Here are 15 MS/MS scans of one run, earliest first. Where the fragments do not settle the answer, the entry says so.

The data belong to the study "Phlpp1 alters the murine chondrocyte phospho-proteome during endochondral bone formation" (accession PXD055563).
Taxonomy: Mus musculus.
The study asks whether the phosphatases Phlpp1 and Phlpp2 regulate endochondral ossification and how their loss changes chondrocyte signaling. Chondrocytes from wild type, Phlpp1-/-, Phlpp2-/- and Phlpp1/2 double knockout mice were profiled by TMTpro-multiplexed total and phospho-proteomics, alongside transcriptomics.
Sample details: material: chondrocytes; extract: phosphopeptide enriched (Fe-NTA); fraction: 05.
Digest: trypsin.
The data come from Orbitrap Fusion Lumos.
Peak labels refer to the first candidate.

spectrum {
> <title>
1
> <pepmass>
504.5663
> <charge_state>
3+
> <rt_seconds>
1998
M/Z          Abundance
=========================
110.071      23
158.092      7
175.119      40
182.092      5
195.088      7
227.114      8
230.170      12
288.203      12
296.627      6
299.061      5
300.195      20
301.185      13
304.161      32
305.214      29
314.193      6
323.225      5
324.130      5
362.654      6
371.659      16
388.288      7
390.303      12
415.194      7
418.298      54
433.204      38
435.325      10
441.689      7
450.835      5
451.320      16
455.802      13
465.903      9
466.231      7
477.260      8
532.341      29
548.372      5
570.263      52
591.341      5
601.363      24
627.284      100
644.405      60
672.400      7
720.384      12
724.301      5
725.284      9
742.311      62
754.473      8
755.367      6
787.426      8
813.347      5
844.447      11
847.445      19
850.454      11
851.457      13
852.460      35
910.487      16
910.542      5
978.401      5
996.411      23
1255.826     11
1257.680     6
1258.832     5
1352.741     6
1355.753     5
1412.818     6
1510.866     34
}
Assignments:
m/z 175.119: y1
m/z 304.161: y2
m/z 433.204: y3
m/z 570.263: y4
m/z 627.284: y5
m/z 742.311: y6
m/z 371.659: y6 2+
m/z 813.347: y7
m/z 418.298: b1
m/z 532.341: b2
m/z 158.092: y1-NH3
m/z 415.194: y3-H2O
m/z 724.301: y6-H2O
m/z 725.284: y6-NH3
m/z 362.654: y6-H2O 2+
m/z 441.689: y8-H3PO4 2+
m/z 996.411: y9-H3PO4
m/z 601.363: b3-H3PO4
m/z 672.400: b4-H3PO4
m/z 787.426: b5-H3PO4
m/z 844.447: b6-H3PO4
m/z 390.303: a1
m/z 195.088: GH internal
m/z 324.130: GHE internal
m/z 110.071: imm(H)
m/z 305.214: cleaved tag
Top hit: [TMTpro]-LNS[Phospho]AN[Deamidated]GHEER
Estimated probability: 0.90
Matched intensity: 58%
From protein: RNA-binding protein 39 (Rbm39, Q8VH51)
Residues: 22-31
Measured neutral mass: 1510.677 Da
Order taken from the database: none

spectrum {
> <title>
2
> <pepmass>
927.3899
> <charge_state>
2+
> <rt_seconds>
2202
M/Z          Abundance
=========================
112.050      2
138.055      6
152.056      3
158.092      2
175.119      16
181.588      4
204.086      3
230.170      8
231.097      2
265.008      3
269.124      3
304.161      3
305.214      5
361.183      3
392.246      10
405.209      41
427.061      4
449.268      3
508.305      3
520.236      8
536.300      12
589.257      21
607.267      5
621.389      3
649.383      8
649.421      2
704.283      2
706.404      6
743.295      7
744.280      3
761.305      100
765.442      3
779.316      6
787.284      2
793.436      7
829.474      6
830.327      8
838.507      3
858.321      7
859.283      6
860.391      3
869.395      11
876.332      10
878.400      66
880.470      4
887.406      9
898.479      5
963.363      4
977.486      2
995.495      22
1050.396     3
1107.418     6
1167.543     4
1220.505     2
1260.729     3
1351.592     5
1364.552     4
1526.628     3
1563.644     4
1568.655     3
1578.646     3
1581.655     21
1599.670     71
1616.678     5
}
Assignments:
m/z 175.119: y1
m/z 304.161: y2
m/z 405.209: y3
m/z 520.236: y4
m/z 859.283: y7
m/z 392.246: b1
m/z 449.268: b2
m/z 536.300: b3
m/z 649.383: b4
m/z 706.404: b5
m/z 793.436: b6
m/z 880.470: b7
m/z 995.495: b8
m/z 1167.543: b10
m/z 158.092: y1-NH3
m/z 589.257: y5-H3PO4
m/z 704.283: y6-H3PO4
m/z 761.305: y7-H3PO4
m/z 876.332: y8-H3PO4
m/z 963.363: y9-H3PO4
m/z 1050.396: y10-H3PO4
m/z 1107.418: y11-H3PO4
m/z 1220.505: y12-H3PO4
m/z 1364.552: y14-H3PO4
m/z 977.486: b8-H2O
m/z 1351.592: b12-H3PO4
m/z 508.305: a3
m/z 621.389: a4
m/z 765.442: a6
m/z 878.400: p-H3PO4 2+
m/z 231.097: TE internal
m/z 305.214: cleaved tag
Top hit: [TMTpro]-SGSLGSSN[Deamidated]GDS[Phospho]DTER
Estimated probability: 0.90
Matched intensity: 63%
From protein: HIRA-interacting protein 3 (Hirip3, Q8BLH7)
Residues: 379-393
Measured neutral mass: 1852.765 Da
Order taken from the database: G9-D10

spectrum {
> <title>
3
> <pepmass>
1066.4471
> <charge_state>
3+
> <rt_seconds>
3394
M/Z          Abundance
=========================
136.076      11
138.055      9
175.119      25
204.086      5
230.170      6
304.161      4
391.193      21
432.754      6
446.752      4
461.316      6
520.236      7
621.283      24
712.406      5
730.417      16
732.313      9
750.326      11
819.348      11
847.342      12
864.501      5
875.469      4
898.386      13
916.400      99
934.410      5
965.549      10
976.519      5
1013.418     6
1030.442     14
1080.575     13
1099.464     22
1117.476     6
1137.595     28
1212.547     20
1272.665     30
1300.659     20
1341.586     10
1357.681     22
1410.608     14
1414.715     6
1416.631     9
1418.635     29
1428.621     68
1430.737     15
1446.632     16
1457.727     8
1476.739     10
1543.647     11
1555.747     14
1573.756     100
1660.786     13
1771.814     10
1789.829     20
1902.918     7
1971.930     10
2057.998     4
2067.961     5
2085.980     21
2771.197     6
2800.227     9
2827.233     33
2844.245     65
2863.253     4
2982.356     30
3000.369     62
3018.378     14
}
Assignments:
m/z 175.119: y1
m/z 304.161: y2
m/z 391.193: y3
m/z 520.236: y4
m/z 621.283: y5
m/z 750.326: y6
m/z 461.316: b1
m/z 446.752: b5 2+
m/z 1080.575: b7
m/z 1137.595: b8
m/z 1300.659: b9
m/z 1357.681: b10
m/z 732.313: y6-H2O
m/z 819.348: y7-H3PO4
m/z 916.400: y8-H3PO4
m/z 1030.442: y9-H3PO4
m/z 1117.476: y10-H3PO4
m/z 1446.632: y13-H3PO4
m/z 712.406: b4-NH3
m/z 875.469: b5-NH3
m/z 976.519: b6-NH3
m/z 1272.665: a9
m/z 136.076: imm(Y)
Top hit: [TMTpro]-RGPNYTSGYGT[Phospho]NSELSNPS[Phospho]ETESER picked at isotope +1
Estimated probability: 0.40
Runners-up: [TMTpro]-RGPNYTSGYGT[Phospho]N[Deamidated]S[Phospho]ELSNPSETESER (0.25); [TMTpro]-RGPNYTSGYGTNS[Phospho]ELSNPS[Phospho]ETESER picked at isotope +1 (0.20); none of these (0.15)
From protein: RNA-binding protein FXR1 (Fxr1, Q61584)
Residues: 420-444
Measured neutral mass: 3196.319 Da (M+1 peak)

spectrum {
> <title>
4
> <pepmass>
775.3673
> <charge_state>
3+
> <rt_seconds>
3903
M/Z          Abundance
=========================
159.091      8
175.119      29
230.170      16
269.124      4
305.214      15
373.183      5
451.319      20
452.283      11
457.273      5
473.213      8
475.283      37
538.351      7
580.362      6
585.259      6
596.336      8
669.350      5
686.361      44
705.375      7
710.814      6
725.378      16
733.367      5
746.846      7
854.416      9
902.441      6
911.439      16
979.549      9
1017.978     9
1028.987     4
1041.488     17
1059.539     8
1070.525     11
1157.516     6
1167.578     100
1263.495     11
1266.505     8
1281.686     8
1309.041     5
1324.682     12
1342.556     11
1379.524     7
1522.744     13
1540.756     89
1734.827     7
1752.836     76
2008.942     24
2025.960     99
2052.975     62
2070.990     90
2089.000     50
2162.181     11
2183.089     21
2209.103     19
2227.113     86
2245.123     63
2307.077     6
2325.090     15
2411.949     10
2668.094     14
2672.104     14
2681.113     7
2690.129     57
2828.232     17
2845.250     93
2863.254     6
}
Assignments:
m/z 175.119: y1
m/z 686.361: y5
m/z 902.441: y7
m/z 1070.525: y9
m/z 1167.578: y10
m/z 1157.516: b7
m/z 473.213: y3-NH3
m/z 475.283: b2-H3PO4
m/z 1059.539: b7-H3PO4
m/z 1324.682: b10-H3PO4
m/z 1540.756: b12-H3PO4
m/z 373.183: SER internal
m/z 585.259: PDSER internal
m/z 159.091: imm(W)
m/z 305.214: cleaved tag
Top hit: [TMTpro]-TS[Phospho]PDSERPPASEPVWER
Estimated probability: 0.65
Runners-up: [TMTpro]-TSPDS[Phospho]ERPPASEPVWER (0.20); [TMTpro]-T[Phospho]SPDSERPPASEPVWER (0.05)
The doubt is over which residue is modified.
From protein: WASH complex subunit 2 (Washc2, Q6PGL7)
Residues: 4-20
Measured neutral mass: 2323.080 Da

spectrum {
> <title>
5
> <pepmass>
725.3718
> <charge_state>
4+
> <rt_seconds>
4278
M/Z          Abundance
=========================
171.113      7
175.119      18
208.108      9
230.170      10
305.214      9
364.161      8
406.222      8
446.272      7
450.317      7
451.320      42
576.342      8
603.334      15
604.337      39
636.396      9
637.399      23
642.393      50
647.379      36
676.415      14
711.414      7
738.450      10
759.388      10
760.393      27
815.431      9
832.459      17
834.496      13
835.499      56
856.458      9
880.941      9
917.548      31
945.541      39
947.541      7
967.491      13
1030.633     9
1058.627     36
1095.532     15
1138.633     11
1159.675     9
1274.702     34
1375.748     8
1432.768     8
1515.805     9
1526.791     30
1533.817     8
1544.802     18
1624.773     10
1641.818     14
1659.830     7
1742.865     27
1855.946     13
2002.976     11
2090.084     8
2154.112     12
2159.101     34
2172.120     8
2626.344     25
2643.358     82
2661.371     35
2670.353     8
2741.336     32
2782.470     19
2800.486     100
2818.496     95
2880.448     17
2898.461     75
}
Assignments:
m/z 175.119: y1
m/z 647.379: b3
m/z 832.459: b5
m/z 945.541: b6
m/z 1058.627: b7
m/z 1159.675: b8
m/z 1274.702: b9
m/z 1375.748: b10
m/z 1432.768: b11
m/z 1533.817: b12
m/z 967.491: b16 2+
m/z 2090.084: b17
m/z 815.431: b5-NH3
m/z 1515.805: b12-H2O
m/z 2159.101: b18-H2O
m/z 917.548: a6
m/z 1030.633: a7
m/z 2898.461: p
m/z 305.214: cleaved tag
Top hit: [TMTpro]-RADANLLTDTGTESSPRSPVC[Trioxidation]SLR
Estimated probability: 0.75
Runners-up: none of these (0.25)
Measured neutral mass: 2897.458 Da

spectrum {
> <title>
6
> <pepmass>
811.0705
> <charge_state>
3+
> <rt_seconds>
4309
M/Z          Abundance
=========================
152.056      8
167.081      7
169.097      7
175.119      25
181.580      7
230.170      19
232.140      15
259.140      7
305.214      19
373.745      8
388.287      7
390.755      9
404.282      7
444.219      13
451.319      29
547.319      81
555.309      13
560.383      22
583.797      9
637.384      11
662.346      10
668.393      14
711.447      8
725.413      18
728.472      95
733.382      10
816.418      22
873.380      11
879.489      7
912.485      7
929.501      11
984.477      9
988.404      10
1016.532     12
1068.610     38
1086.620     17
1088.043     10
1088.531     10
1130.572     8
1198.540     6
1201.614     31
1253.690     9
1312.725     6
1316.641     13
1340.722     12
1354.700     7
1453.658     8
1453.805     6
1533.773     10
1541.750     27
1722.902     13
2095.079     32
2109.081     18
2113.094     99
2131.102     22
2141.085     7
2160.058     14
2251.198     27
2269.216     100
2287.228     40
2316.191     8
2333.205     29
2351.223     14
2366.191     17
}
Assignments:
m/z 175.119: y1
m/z 547.319: y5
m/z 662.346: y6
m/z 733.382: y7
m/z 404.282: b1
m/z 560.383: b2
m/z 373.745: b4 2+
m/z 1086.620: b7
m/z 259.140: y2-NH3
m/z 816.418: y8-CH4SO
m/z 929.501: y9-CH4SO
m/z 728.472: b4-H2O
m/z 1068.610: b7-H2O
m/z 1253.690: b9-H2O
m/z 1340.722: b10-H3PO4
m/z 1453.805: b11-H3PO4
m/z 1533.773: b11-H2O
m/z 305.214: cleaved tag
Top hit: [TMTpro]-VRVSPQDANS[Phospho]LM[Oxidation]AN[Deamidated]GTLTR
Estimated probability: 0.80
Runners-up: none of these (0.20)
Measured neutral mass: 2430.190 Da

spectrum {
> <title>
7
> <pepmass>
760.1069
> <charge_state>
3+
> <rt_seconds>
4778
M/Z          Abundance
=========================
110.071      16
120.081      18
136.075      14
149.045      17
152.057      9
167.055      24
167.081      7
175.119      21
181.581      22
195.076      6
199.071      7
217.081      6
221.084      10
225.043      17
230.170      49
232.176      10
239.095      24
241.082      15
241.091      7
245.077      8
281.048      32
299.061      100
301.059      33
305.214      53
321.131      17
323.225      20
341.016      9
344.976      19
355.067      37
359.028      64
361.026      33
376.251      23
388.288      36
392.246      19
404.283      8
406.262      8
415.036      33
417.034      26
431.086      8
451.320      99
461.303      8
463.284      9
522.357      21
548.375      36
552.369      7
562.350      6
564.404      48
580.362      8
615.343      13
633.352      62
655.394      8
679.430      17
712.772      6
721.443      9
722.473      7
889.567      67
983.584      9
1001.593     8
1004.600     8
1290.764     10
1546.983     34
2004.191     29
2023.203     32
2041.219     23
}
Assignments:
m/z 451.320: y1
m/z 564.404: y2
m/z 679.430: y3
m/z 889.567: y5
m/z 1546.983: y8
m/z 376.251: b1
m/z 463.284: b2
m/z 633.352: b4-H3PO4
m/z 1290.764: b7-H3PO4
m/z 983.584: PQK[TMTpro]PLD internal
m/z 305.214: cleaved tag
Top hit: [TMTpro]-ASTS[Phospho]PQK[TMTpro]PLDLK[TMTpro] picked at isotope +1
Estimated probability: 0.80
Runners-up: [TMTpro]-AST[Phospho]SPQK[TMTpro]PLDLK[TMTpro] picked at isotope +1 (0.10)
The doubt is over which residue is modified.
From protein: Nuclear receptor corepressor 2 (Ncor2, Q9WU42)
Residues: 952-963
Measured neutral mass: 2277.299 Da (M+1 peak)

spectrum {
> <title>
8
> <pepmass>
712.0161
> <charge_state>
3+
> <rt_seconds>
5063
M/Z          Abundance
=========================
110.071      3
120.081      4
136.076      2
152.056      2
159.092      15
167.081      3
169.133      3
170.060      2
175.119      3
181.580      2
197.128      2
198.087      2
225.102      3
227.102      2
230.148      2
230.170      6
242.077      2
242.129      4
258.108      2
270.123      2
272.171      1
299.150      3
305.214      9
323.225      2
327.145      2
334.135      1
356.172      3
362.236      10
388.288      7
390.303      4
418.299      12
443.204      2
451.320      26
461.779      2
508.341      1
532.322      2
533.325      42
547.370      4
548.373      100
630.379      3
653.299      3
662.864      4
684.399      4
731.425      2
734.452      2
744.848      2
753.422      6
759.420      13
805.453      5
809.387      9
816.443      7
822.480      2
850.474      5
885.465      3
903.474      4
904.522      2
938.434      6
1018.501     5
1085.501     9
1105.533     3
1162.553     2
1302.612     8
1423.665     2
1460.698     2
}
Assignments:
m/z 451.320: y1
m/z 548.373: y2
m/z 734.452: y3
m/z 418.299: b1
m/z 533.325: b2
m/z 630.379: b3
m/z 759.420: b4
m/z 816.443: b5
m/z 903.474: b6
m/z 1018.501: b7
m/z 1105.533: b8
m/z 1162.553: b9
m/z 885.465: b6-H2O
m/z 1302.612: b11-H3PO4
m/z 390.303: a1
m/z 731.425: a4
m/z 227.102: PE internal
m/z 159.092: imm(W)
m/z 305.214: cleaved tag
Top hit: [TMTpro]-IDPEGSN[Deamidated]SGGT[Phospho]WPK[TMTpro]
Estimated probability: 0.85
Runners-up: none of these (0.15)
Matched intensity: 64%
From protein: Disks large homolog 5 (Dlg5, E9Q9R9)
Residues: 936-949
Measured neutral mass: 2133.026 Da
Order taken from the database: G10-T11

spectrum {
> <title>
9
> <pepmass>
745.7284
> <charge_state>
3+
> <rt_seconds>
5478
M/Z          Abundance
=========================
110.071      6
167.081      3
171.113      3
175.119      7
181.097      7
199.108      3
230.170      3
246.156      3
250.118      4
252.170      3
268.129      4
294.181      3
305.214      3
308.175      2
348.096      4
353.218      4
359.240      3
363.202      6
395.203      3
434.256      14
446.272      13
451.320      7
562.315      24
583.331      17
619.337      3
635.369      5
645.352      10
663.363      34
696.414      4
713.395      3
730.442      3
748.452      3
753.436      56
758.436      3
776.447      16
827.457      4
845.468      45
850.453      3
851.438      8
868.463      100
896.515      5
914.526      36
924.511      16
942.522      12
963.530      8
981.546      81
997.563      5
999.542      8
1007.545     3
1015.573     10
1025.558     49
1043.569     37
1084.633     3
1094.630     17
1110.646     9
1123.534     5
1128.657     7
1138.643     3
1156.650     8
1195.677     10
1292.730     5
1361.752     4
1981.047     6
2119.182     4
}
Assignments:
m/z 175.119: y1
m/z 246.156: y2
m/z 359.240: y3
m/z 446.272: y4
m/z 583.331: y5
m/z 696.414: y6
m/z 753.436: y7
m/z 868.463: y8
m/z 981.546: y9
m/z 1094.630: y10
m/z 434.256: b1
m/z 562.315: b2
m/z 663.363: b3
m/z 776.447: b4
m/z 850.453: y8-H2O
m/z 851.438: y8-NH3
m/z 963.530: y9-H2O
m/z 1361.752: y13-H3PO4
m/z 645.352: b3-H2O
m/z 758.436: b4-H2O
m/z 845.468: b5-H2O
m/z 942.522: b6-H2O
m/z 1043.569: b7-H3PO4
m/z 1123.534: b7-H2O
m/z 1156.650: b8-H3PO4
m/z 635.369: a3
m/z 748.452: a4
m/z 171.113: GL internal
m/z 395.203: GLHS internal
m/z 110.071: imm(H)
m/z 305.214: cleaved tag
Top hit: [TMTpro]-EQTLSPT[Phospho]IIN[Deamidated]GLHSIAR
Estimated probability: 0.90
Matched intensity: 69%
From protein: Protein transport protein Sec31A (Sec31a, Q3UPL0)
Residues: 1169-1185
Measured neutral mass: 2234.163 Da
Order taken from the database: S5-T7

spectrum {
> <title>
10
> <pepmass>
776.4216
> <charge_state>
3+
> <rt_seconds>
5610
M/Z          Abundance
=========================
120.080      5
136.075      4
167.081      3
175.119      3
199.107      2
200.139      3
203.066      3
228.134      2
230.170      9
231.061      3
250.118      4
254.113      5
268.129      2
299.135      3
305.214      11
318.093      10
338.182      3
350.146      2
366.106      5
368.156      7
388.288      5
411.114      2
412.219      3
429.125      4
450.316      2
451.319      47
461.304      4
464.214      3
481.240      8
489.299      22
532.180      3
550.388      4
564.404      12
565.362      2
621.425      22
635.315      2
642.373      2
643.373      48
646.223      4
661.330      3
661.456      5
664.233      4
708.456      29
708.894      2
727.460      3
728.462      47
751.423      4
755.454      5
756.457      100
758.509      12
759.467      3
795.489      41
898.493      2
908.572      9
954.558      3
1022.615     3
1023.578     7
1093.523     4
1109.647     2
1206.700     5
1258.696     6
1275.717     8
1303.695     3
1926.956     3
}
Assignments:
m/z 451.319: y1
m/z 564.404: y2
m/z 621.425: y3
m/z 708.456: y4
m/z 795.489: y5
m/z 908.572: y6
m/z 1022.615: y7
m/z 1109.647: y8
m/z 1206.700: y9
m/z 489.299: b2
m/z 643.373: b4
m/z 756.457: b5
m/z 954.558: b7
m/z 1275.717: y10-H3PO4
m/z 1023.578: b8-H3PO4
m/z 461.304: a2
m/z 728.462: a5
m/z 199.107: PT internal
m/z 200.139: NL-CO internal
m/z 228.134: NL internal
m/z 299.135: PSN internal
m/z 366.106: PTS[Phospho] internal
m/z 412.219: PSNL internal
m/z 664.233: PTS[Phospho]PSN internal
m/z 305.214: cleaved tag
Top hit: [TMTpro]-PSPGIPTS[Phospho]PSNLSSGLK[TMTpro]
Estimated probability: 0.99
Matched intensity: 74%
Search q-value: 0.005
From protein: Regulation of nuclear pre-mRNA domain-containing protein 2 (Rprd2, Q6NXI6)
Residues: 497-513
Measured neutral mass: 2326.243 Da
Order taken from the database: P1-S2, P3-G4, P6-T7

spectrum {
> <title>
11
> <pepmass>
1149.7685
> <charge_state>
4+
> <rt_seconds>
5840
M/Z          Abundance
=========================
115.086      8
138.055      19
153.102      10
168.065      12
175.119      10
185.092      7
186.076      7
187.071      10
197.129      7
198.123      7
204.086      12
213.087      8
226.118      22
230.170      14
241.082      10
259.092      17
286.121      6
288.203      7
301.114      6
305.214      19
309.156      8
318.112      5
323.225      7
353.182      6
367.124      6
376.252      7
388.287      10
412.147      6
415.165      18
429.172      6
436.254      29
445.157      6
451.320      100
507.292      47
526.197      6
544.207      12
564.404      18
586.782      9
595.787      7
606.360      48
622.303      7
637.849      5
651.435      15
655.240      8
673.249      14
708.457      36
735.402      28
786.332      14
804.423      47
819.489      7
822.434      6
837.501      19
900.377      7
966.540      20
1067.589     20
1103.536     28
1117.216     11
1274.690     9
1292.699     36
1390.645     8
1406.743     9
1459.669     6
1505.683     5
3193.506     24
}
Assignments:
m/z 451.320: y1
m/z 564.404: y2
m/z 651.435: y3
m/z 708.457: y4
m/z 837.501: y5
m/z 966.540: y6
m/z 1067.589: y7
m/z 1292.699: y9
m/z 1406.743: y10
m/z 436.254: b1
m/z 507.292: b2
m/z 606.360: b3
m/z 735.402: b4
m/z 822.434: b5
m/z 819.489: y5-H2O
m/z 1274.690: y9-H2O
m/z 637.849: y9-H2O 2+
m/z 804.423: b5-H2O
m/z 1103.536: b8-H3PO4
m/z 1390.645: b11-H3PO4
m/z 1505.683: b12-H3PO4
m/z 185.092: SP internal
m/z 187.071: GE internal
m/z 198.123: PQ-CO internal
m/z 226.118: PQ internal
m/z 241.082: EE-H2O internal
m/z 259.092: EE internal
m/z 286.121: PMG internal
m/z 301.114: N[Deamidated]GQ internal
m/z 318.112: MGE internal
m/z 415.165: EPMG internal
m/z 429.172: N[Deamidated]GQQ internal
m/z 445.157: GEEE internal
m/z 544.207: PMGEE internal
m/z 673.249: PMGEEE internal
m/z 305.214: cleaved tag
Top hit: [TMTpro]-MAVESPS[Phospho]DSAEN[Deamidated]GQQIMDEPMGEEEINPQTEEGSIK[TMTpro]
Estimated probability: 0.85
Runners-up: none of these (0.15)
Matched intensity: 73%
From protein: Ribosomal protein S6 kinase alpha-3 (Rps6ka3, P18654)
Residues: 13-48
Measured neutral mass: 4595.045 Da
Order taken from the database: P6-I26, P28-Q29

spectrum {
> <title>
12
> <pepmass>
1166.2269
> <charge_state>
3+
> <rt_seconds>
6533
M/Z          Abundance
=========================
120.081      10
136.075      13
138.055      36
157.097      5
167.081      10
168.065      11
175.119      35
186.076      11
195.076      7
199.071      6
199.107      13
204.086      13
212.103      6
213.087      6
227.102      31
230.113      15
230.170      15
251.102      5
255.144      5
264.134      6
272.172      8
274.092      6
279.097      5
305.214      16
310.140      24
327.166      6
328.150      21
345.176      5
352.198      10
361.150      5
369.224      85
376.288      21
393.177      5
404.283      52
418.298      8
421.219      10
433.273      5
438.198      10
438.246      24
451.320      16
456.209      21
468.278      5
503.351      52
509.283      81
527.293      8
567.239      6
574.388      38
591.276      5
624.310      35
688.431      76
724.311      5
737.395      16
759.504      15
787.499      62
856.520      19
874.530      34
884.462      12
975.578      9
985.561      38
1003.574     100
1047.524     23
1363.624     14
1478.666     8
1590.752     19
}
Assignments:
m/z 175.119: y1
m/z 272.172: y2
m/z 369.224: y3
m/z 404.283: b1
m/z 503.351: b2
m/z 574.388: b3
m/z 688.431: b4
m/z 787.499: b5
m/z 874.530: b6
m/z 1003.574: b7
m/z 255.144: y2-NH3
m/z 352.198: y3-NH3
m/z 438.246: y4-H3PO4
m/z 509.283: y5-H3PO4
m/z 624.310: y6-H3PO4
m/z 737.395: y7-H3PO4
m/z 884.462: y8-H3PO4
m/z 1047.524: y9-H3PO4
m/z 1363.624: y12-H3PO4
m/z 1590.752: y14-H3PO4
m/z 856.520: b6-H2O
m/z 985.561: b7-H2O
m/z 376.288: a1
m/z 759.504: a5
m/z 975.578: a7
m/z 199.107: EP-CO internal
m/z 212.103: TQ-H2O internal
m/z 227.102: EP internal
m/z 230.113: TQ internal
m/z 251.102: YS internal
m/z 279.097: DY internal
m/z 310.140: PET-H2O internal
m/z 328.150: PET internal
m/z 393.177: TQY internal
m/z 456.209: PETQ internal
m/z 120.081: imm(F)
m/z 136.075: imm(Y)
m/z 305.214: cleaved tag
Top hit: [TMTpro]-VVANVSEPETQYSVLNSNDYFIDAS[Phospho]PPR picked at isotope +1
Estimated probability: 0.99
Matched intensity: 82%
From protein: Lysine-rich nucleolar protein 1 (Knop1, Q9Z2Q2)
Residues: 27-54
Measured neutral mass: 3495.659 Da (M+1 peak)
Order taken from the database: P8-S25

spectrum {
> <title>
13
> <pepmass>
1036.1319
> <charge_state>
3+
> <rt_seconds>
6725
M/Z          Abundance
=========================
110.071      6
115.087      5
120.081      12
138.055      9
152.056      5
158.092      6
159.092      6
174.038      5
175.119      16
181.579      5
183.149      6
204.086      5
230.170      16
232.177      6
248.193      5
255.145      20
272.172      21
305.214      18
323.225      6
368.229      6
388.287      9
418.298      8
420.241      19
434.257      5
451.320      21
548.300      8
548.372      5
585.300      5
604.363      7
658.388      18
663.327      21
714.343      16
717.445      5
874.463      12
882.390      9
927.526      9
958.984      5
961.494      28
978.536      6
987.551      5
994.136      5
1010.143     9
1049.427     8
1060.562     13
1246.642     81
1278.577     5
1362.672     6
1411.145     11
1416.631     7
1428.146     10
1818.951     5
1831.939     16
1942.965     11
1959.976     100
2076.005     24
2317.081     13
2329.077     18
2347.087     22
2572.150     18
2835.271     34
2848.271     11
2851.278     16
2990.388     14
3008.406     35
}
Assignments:
m/z 175.119: y1
m/z 272.172: y2
m/z 658.388: y6
m/z 874.463: y8
m/z 961.494: y9
m/z 1060.562: y10
m/z 1246.642: y11
m/z 1959.976: y17
m/z 420.241: b1
m/z 548.300: b2
m/z 663.327: b3
m/z 158.092: y1-NH3
m/z 255.145: y2-NH3
m/z 368.229: y3-NH3
m/z 1942.965: y17-NH3
m/z 1049.427: b7-H3PO4
m/z 159.092: imm(W)
m/z 305.214: cleaved tag
Top hit: [TMTpro]-DQDS[Phospho]SDDERALEDWVSSETTALPR
Estimated probability: 0.50
Runners-up: [TMTpro]-DQDSS[Phospho]DDERALEDWVSSETTALPR (0.40)
The doubt is over which residue is modified.
From protein: DDB1- and CUL4-associated factor 8 (Dcaf8, Q8N7N5)
Residues: 120-143
Measured neutral mass: 3105.374 Da

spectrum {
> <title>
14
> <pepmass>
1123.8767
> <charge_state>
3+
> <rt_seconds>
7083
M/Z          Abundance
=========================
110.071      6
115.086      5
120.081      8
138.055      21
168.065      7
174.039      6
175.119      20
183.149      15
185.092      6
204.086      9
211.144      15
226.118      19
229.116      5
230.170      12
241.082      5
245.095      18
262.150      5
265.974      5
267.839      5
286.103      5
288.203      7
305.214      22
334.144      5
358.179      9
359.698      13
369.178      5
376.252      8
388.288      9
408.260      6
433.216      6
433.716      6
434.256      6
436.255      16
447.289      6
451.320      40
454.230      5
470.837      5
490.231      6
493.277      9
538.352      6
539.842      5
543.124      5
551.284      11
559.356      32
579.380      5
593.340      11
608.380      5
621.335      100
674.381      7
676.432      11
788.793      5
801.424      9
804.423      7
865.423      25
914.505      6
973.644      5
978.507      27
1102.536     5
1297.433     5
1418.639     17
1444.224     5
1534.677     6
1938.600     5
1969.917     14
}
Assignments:
m/z 175.119: y1
m/z 288.203: y2
m/z 559.356: y5
m/z 674.381: y6
m/z 436.255: b1
m/z 493.277: b2
m/z 621.335: b3
m/z 865.423: b5
m/z 978.507: b6
m/z 1102.536: y10-H3PO4
m/z 1418.639: y13-H3PO4
m/z 801.424: b5-CH4SO
m/z 914.505: b6-CH4SO
m/z 408.260: a1
m/z 593.340: a3
m/z 358.179: PM[Oxidation]L internal
m/z 454.230: PQLD internal
m/z 551.284: PPQLD internal
m/z 305.214: cleaved tag
Top hit: [TMTpro]-MGQPM[Oxidation]LPILPPQLDSNDS[Phospho]ETEDATVLR picked at isotope +2
Estimated probability: 0.60
Runners-up: [TMTpro]-MGQPM[Oxidation]LPILPPQLDSNDSET[Phospho]EDATVLR picked at isotope +2 (0.25); [TMTpro]-MGQPM[Oxidation]LPILPPQLDS[Phospho]NDSETEDATVLR picked at isotope +2 (0.05)
The doubt is over which residue is modified.
From protein: FK506-binding protein 15 (Fkbp15, Q6P9Q6)
Residues: 369-395
Measured neutral mass: 3368.608 Da (M+2 peak)

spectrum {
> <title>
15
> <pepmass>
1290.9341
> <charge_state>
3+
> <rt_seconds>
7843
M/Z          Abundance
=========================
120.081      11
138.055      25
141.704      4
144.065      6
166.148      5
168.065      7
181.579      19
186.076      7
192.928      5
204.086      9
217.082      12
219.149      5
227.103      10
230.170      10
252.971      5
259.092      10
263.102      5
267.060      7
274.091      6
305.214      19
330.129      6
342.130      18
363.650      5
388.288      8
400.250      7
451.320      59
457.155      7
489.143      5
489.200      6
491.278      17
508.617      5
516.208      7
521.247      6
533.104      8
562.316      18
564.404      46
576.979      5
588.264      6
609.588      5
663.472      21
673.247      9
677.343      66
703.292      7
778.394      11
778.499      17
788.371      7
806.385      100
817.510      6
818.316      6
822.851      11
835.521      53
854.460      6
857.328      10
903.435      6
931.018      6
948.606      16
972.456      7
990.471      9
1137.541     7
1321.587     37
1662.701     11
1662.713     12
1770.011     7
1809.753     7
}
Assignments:
m/z 451.320: y1
m/z 564.404: y2
m/z 663.472: y3
m/z 778.499: y4
m/z 835.521: y5
m/z 948.606: y6
m/z 491.278: b2
m/z 562.316: b3
m/z 677.343: b4
m/z 806.385: b5
m/z 903.435: b6
m/z 990.471: b7
m/z 1137.541: b8
m/z 817.510: y5-H2O
m/z 788.371: b5-H2O
m/z 972.456: b7-H2O
m/z 1321.587: b10-H3PO4
m/z 1662.713: b13-H3PO4
m/z 778.394: a5
m/z 217.082: SE internal
m/z 227.103: EP internal
m/z 259.092: EE internal
m/z 263.102: DF internal
m/z 330.129: VDD internal
m/z 342.130: DEP internal
m/z 457.155: DPED internal
m/z 489.200: PEDF internal
m/z 588.264: PEDFV internal
m/z 703.292: PEDFVD internal
m/z 120.081: imm(F)
m/z 305.214: cleaved tag
Top hit: [TMTpro]-GEADEPSFS[Phospho]DPEDFVDDVSEEELLGDVLK[TMTpro]
Estimated probability: 0.98
Matched intensity: 71%
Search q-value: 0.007
From protein: Eukaryotic translation initiation factor 3 subunit B (Eif3b, Q8JZQ9)
Residues: 135-163
Measured neutral mass: 3869.780 Da
Cleavage: one end was not made by the enzyme
Order taken from the database: G1-E2, S9-L23